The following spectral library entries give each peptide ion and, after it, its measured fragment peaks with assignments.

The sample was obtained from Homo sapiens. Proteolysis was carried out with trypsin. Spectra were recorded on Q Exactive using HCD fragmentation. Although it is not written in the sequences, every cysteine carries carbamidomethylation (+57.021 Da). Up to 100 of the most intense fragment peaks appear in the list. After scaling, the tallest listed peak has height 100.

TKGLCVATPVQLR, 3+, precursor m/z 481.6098
[101.071,1] [immonium Q]  [102.055,15]  [104.053,13]  [120.081,16]  [129.102,35]  [130.050,5]  [133.043,9] [immonium C(cam)]  [136.075,1]  [143.118,15]  [147.112,1]
[158.092,1] [y1-NH3]  [165.102,1]  [169.133,9]  [171.112,23]  [173.092,3]  [175.119,16] [y1]  [195.112,1]  [197.128,3]  [201.123,13]  [208.713,3]
[212.139,3] [b2-H2O]  [214.154,5]  [219.149,4]  [229.117,2]  [230.149,4] [b2]  [232.111,5]  [240.134,3]  [241.081,2]  [253.640,4]  [258.108,1]
[260.106,1]  [261.090,4]  [266.648,2]  [280.646,7] [b5(2+)]  [286.139,59]  [288.202,3] [y2]  [297.155,2]  [303.879,2]  [306.695,22] [y5(2+)]  [316.183,4]
[322.187,3]  [325.186,3] [PVQ internal]  [330.179,3] [b6(2+)]  [331.143,12] [GLC internal]  [339.202,3]  [343.160,6]  [351.700,1]  [354.202,1]  [357.219,2] [y6(2+)]  [371.229,9]
[383.732,1] [y7-H2O(2+)]  [387.150,3]  [400.254,1] [b4]  [416.227,1]  [416.260,16] [y3]  [428.247,3]  [430.210,1] [GLCV internal]  [443.239,1]  [456.243,4]  [475.604,2] [parent-H2O(3+)]
[489.244,4]  [506.271,45]  [513.281,4] [y9-H2O(2+)]  [515.329,16] [y4]  [546.265,6]  [560.285,13] [b5]  [563.292,100]  [563.333,1]  [572.278,4]  [595.356,4] [y5-NH3]
[602.295,1]  [612.381,76] [y5]  [629.345,1]  [631.314,2]  [659.353,14] [b6]  [669.401,6]  [676.376,46]  [683.311,1]  [685.297,1]  [685.435,3]
[686.433,6]  [687.294,3]  [701.322,8]  [712.376,1] [b7-H2O]  [713.429,20] [y6]  [730.387,9] [b7]  [756.364,3]  [766.454,16] [y7-H2O]  [784.464,10] [y7]  [791.402,30]
[813.425,1] [b8-H2O]  [814.355,1]  [830.412,4]  [831.428,3]  [832.361,3]  [833.366,3]  [834.361,4]  [848.423,65]  [865.523,6] [y8-H2O]  [1025.553,1] [y9-H2O]
Match probability: 99%

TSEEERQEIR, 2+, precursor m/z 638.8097
[100.363,1]  [102.055,4] [immonium E]  [109.932,4]  [110.071,8]  [112.087,3] [immonium R-NH3]  [115.087,4]  [116.070,3]  [129.102,10]  [130.086,1]  [143.081,1]
[147.112,2]  [155.092,1]  [157.109,1] [y1-H2O]  [158.092,6] [y1-NH3]  [159.638,4]  [159.697,11]  [159.705,8]  [159.759,2]  [159.767,2]  [159.823,2]
[161.092,11] [a2]  [171.076,6] [b2-H2O]  [175.119,43] [y1]  [189.087,11] [b2]  [199.071,2] [SE-H2O internal]  [208.601,1]  [217.081,3] [SE internal]  [226.119,2]  [231.097,1] [EE-CO internal]  [241.082,1] [EE-H2O internal]
[259.092,2] [EE internal]  [266.124,3]  [271.176,5] [y2-NH3]  [277.085,1]  [288.202,100] [y2]  [288.218,1]  [300.118,6] [b3-H2O]  [303.878,1]  [318.128,1] [b3]  [341.218,2]
[351.206,25] [y5(2+)]  [371.203,2]  [406.126,3]  [406.721,1] [y6-H2O(2+)]  [415.695,1]  [415.727,28] [y6(2+)]  [417.245,5] [y3]  [438.270,14]  [447.170,3] [b4]  [471.736,1] [y7-NH3(2+)]
[480.248,20] [y7(2+)]  [481.214,1]  [486.205,1] [b8-H2O(2+)]  [495.211,3] [b8(2+)]  [516.245,1]  [536.254,3] [y8-NH3(2+)]  [543.250,3] [EERQ internal]  [544.769,3] [y8(2+)]  [545.304,10] [y4]  [574.291,2]
[576.214,1] [b5]  [579.279,1] [y9-H2O(2+)]  [579.772,2] [y9-NH3(2+)]  [588.281,4] [y9(2+)]  [599.276,3]  [606.294,5]  [607.791,4]  [612.284,1]  [615.804,1]  [616.795,63]
[621.293,6]  [621.786,3]  [623.801,4]  [629.803,31] [parent-H2O(2+)]  [684.377,7] [y5-NH3]  [701.404,2] [y5]  [732.313,5] [b6]  [813.419,12] [y6-NH3]  [832.379,1] [a7]  [860.372,5] [b7]
[905.450,2]  [917.385,2]  [918.456,1]  [924.454,1]  [942.461,16] [y7-NH3]  [945.391,4]  [961.419,20] [a8]  [971.404,3] [b8-H2O]  [972.389,3] [b8-NH3]  [989.414,96] [b8]
[989.507,1]  [1028.495,4]  [1053.489,3]  [1071.502,14] [y8-NH3]  [1074.508,5] [a9]  [1102.497,21] [b9]  [1115.527,1]  [1119.526,1]  [1120.510,5]  [1158.538,6] [y9-NH3]
Match probability: 99%

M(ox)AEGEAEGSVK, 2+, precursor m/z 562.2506
[102.055,10] [immonium E]  [110.071,12]  [112.087,4]  [115.086,3]  [127.086,19]  [129.102,35] [y1-H2O]  [130.032,3]  [130.086,13] [y1-NH3]  [134.045,4]  [141.102,4]
[146.059,4]  [147.113,24] [y1]  [155.081,17] [b2-CH4SO]  [157.108,4]  [157.133,10]  [158.092,4]  [175.119,24]  [183.123,3]  [185.128,11]  [186.123,3]
[187.071,6] [EG internal]  [191.085,71] [a2]  [201.087,6] [AE internal]  [216.097,4]  [218.150,6]  [219.079,58] [b2]  [246.181,10] [y2]  [256.092,8]  [256.129,5]  [258.108,6] [AEG internal]
[268.093,4]  [274.187,4]  [284.124,18] [b3-CH4SO]  [284.159,3]  [287.134,4]  [298.102,3]  [330.110,4] [b3-H2O]  [333.212,8] [y3]  [343.172,16]  [348.122,31] [b3]
[369.140,5]  [372.223,4] [y4-H2O]  [390.234,32] [y4]  [397.134,6]  [412.229,7]  [425.130,4]  [430.203,3]  [458.206,5]  [461.758,3]  [470.271,15]
[484.718,3]  [493.724,26]  [496.784,6]  [498.715,3]  [500.798,7]  [501.265,5] [y5-H2O]  [505.789,16]  [508.285,4]  [519.276,18] [y5]  [519.937,3]
[520.729,3]  [521.244,18]  [528.204,5]  [529.737,3]  [530.250,40] [parent-CH4SO(2+)]  [531.201,3]  [532.245,3]  [540.324,7]  [545.230,21]  [552.763,3]
[553.253,41]  [553.323,5]  [559.282,3]  [578.303,22]  [590.313,40] [y6]  [653.407,9]  [659.272,6]  [719.356,13] [y7]  [724.444,10]  [758.370,5] [y8-H2O]
[776.376,100] [y8]  [780.361,18]  [793.428,3]  [796.305,3]  [821.349,7]  [832.321,4]  [838.487,9]  [849.346,12]  [887.408,24] [y9-H2O]  [891.367,3]
[895.387,9]  [905.419,76] [y9]  [920.418,3]  [939.534,15]  [948.414,4]  [966.425,11]  [976.456,34] [y10]  [986.440,38]  [1010.571,6]  [1063.479,5]
Match probability: 99%